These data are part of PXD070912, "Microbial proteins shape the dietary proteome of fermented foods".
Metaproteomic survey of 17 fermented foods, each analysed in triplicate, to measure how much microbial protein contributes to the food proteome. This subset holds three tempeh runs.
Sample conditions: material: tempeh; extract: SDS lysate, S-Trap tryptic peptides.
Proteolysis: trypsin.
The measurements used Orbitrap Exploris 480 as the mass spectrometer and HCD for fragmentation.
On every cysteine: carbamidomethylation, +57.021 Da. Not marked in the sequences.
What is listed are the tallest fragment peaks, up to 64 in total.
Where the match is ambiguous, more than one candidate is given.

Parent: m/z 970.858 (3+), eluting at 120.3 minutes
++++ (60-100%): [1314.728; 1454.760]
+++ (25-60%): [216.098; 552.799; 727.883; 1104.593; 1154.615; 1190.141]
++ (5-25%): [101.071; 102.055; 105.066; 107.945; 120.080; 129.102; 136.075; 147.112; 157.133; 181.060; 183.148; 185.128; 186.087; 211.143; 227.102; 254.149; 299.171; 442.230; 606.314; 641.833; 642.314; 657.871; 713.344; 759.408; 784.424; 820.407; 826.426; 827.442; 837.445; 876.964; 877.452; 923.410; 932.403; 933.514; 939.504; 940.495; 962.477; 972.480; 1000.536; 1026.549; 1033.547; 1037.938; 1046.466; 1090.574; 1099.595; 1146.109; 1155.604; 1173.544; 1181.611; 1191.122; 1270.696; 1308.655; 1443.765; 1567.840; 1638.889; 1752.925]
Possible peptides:
1) M[Oxidation]IGTLAGANSLLNALPEEVIQHTFNLK - 90%
Elemental formula: C129H212N34O40S | Theoretical neutral mass: 2909.5321 Da | Intensity explained: 38% | Backbone bonds with an ion: 10 of 26 | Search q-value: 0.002
Annotation: 101.071 Q immonium, 102.055 E immonium, 120.080 F immonium, 129.102 y1-H2O, 147.112 y1, 254.149 b3-CH4SO, 299.171 int. LNA, 727.883 y12++, 759.408 y6, 784.424 y13++, 876.964 y15++, 933.514 y16++, 1090.574 y19++, 1146.109 y21-NH3++, 1154.615 y21++, 1181.611 y22-NH3++, 1190.141 y22++, 1454.760 y12, 1567.840 y13, 1638.889 y14, 1752.925 y15